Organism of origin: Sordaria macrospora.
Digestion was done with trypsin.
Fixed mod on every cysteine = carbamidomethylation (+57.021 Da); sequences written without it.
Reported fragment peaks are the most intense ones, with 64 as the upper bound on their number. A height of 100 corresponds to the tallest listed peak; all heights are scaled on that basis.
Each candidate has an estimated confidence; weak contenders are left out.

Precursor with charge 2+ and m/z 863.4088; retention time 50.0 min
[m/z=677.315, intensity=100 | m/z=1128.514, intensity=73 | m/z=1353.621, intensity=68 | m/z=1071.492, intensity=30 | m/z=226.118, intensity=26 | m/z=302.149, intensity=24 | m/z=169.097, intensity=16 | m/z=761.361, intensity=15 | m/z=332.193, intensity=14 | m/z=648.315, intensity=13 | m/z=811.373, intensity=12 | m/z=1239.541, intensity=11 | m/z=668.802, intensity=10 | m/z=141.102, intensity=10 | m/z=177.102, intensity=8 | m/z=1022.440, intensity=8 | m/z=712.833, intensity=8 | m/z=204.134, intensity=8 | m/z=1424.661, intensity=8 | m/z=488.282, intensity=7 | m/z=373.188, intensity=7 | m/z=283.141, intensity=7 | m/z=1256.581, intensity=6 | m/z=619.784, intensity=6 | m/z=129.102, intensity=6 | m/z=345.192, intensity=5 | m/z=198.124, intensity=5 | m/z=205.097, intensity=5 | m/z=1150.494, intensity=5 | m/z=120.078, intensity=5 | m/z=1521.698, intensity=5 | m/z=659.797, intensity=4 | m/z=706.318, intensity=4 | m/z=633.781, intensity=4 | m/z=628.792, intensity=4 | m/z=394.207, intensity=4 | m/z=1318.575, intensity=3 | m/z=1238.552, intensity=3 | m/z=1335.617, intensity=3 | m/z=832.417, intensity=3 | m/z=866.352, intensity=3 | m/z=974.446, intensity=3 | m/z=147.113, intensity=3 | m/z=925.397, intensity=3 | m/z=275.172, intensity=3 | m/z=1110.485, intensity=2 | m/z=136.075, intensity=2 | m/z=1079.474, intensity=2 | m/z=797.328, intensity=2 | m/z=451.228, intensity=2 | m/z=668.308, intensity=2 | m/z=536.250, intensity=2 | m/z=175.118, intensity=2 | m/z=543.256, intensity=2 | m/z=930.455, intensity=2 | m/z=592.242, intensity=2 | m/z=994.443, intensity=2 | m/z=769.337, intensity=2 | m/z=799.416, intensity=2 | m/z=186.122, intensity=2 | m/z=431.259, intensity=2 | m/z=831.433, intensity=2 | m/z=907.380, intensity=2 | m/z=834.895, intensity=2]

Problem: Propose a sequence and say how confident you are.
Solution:
#1 GFPAPQGPYYCGVGAGK	secure

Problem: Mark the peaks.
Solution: 120.078: imm F | 129.102: y1-H2O | 136.075: imm Y | 141.102: internal PA-CO | 147.113: y1 | 169.097: internal PA | 177.102: a2 | 186.122: y2-H2O | 198.124: internal PQ-CO | 204.134: y2 | 205.097: b2 | 226.118: internal PQ | 275.172: y3 | 283.141: internal PQG | 302.149: b3 | 332.193: y4 | 345.192: a4 | 373.188: b4 | 394.207: internal PAPQ | 431.259: y5 | 451.228: internal PAPQG | 488.282: y6 | 536.250: y10^2+ | 543.256: internal PQGPY | 628.792: y12^2+ | 648.315: y7 | 668.802: y13-NH3^2+ | 677.315: y13^2+ | 706.318: internal PQGPYY | 712.833: y14^2+ | 761.361: y15^2+ | 811.373: y8 | 834.895: y16^2+ | 974.446: y9 | 1071.492: y10 | 1128.514: y11 | 1239.541: y12-NH3 | 1256.581: y12 | 1353.621: y13 | 1424.661: y14

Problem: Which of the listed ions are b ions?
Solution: b2, b3 and b4.

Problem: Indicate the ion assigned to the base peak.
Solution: For m/z 677.315, the assignment is y13^2+: the last 13 residues (PQGPYYCGVGAGK), charge 2+.